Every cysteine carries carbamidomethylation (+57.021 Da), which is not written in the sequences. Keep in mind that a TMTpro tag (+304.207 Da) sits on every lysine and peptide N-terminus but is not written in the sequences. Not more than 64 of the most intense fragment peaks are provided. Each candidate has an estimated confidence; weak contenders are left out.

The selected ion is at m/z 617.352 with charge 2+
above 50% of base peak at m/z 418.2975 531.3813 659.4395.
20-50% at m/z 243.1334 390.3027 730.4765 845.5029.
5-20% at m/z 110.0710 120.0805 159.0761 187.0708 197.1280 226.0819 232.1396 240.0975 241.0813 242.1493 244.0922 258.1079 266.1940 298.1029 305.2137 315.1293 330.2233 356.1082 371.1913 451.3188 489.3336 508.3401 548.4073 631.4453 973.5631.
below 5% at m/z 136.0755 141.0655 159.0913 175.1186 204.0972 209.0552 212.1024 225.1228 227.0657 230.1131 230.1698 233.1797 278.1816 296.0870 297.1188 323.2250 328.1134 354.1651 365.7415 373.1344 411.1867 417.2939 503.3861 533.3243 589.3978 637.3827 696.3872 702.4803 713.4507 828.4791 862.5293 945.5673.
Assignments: 418.2975 -> b1, 531.3813 -> b2, 659.4395 -> b3, 730.4765 -> b4, 845.5029 -> b5, 973.5631 -> b6, 243.1334 -> y2-H2O, 371.1913 -> y3-H2O, 713.4507 -> b4-NH3, 828.4791 -> b5-NH3, 390.3027 -> a1, 503.3861 -> a2, 631.4453 -> a3, 702.4803 -> a4, 945.5673 -> a6, 159.0761 -> internal AD-CO, 187.0708 -> internal AD, 230.1131 -> internal QE-CO, 240.0975 -> internal QE-H2O, 242.1493 -> internal LQ, 244.0922 -> internal DQ, 258.1079 -> internal QE, 315.1293 -> internal QAD, 373.1344 -> internal DQE, 305.2137 -> intact tag
Possible identities:
- ILQADQEL [95%]
Modified residues: only the fixed ones | Elemental formula: C48[13C]7H93N11[15N]2O18 | Calculated monoisotopic mass: 1232.6937 Da | Explained intensity: 70% | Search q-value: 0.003 | Order not fixed by the main ion series: E7-L8

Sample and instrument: The sample comes from Homo sapiens. Protease for the digest: trypsin. The mass spectrometer used was Orbitrap Exploris 480, with HCD as the fragmentation method.